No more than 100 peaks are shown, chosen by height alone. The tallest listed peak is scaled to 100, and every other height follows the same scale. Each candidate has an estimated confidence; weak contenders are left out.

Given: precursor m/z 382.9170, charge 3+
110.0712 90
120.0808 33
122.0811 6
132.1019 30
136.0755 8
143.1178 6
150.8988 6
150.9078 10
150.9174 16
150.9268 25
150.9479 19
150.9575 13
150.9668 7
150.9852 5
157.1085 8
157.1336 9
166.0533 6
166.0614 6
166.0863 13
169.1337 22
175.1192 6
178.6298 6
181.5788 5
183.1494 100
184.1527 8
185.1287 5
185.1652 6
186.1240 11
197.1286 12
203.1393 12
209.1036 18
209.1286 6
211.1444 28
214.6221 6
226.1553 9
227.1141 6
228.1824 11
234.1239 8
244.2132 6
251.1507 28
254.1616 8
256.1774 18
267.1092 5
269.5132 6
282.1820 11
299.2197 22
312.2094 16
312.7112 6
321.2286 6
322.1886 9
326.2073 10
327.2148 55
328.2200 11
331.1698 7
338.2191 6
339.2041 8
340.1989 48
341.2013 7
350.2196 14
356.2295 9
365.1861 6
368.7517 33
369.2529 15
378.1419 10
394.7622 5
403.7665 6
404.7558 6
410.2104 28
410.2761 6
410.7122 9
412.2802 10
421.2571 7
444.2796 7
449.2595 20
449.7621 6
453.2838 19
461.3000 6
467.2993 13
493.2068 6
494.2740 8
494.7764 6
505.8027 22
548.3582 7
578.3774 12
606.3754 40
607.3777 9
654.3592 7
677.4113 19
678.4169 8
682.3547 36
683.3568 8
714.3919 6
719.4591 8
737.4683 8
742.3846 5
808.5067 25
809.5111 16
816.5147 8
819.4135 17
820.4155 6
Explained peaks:
132.1019  y1+
203.1393  y2+
340.1989  y3+
453.2838  y4+
737.4683  y7+
808.5067  y8+
404.7558  y8++
461.3000  y9++
226.1553  b2+
410.2761  b4+
467.2993  b5+
185.1287  y2-H2O+
322.1886  y3-H2O+
209.1286  b2-NH3+
321.2286  b3-H2O+
197.1286  b4-NH3++
282.1820  internal PIA
339.2041  internal PIAG
350.2196  internal VIH
356.2295  internal AGKV
421.2571  internal VIHA
110.0712  immonium H
341.2013  y3+ isotope
809.5111  y8+ isotope
Possible peptides:
#1 KPIAGKVIHAL, high
Modifications: none; Theoretical neutral mass: 1145.7285 Da; Error: +0.6 ppm; Intensity explained: 27%; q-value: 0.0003; Protein: Leupaxin (LPXN, O60711); Protein positions: 157-167; Precursor neutral mass: 1145.729 Da; Order taken from the database: K1-P2, K6-V7

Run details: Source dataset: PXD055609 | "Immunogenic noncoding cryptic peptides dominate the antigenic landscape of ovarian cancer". The sample was prepared from Homo sapiens. Recorded for this sample: clinical group: metastatic ovarian cancer; extract: HLA class I immunopeptidome. The workflow contained no protease digestion step. For these measurements the instrument was Orbitrap Eclipse and fragmentation was done by HCD.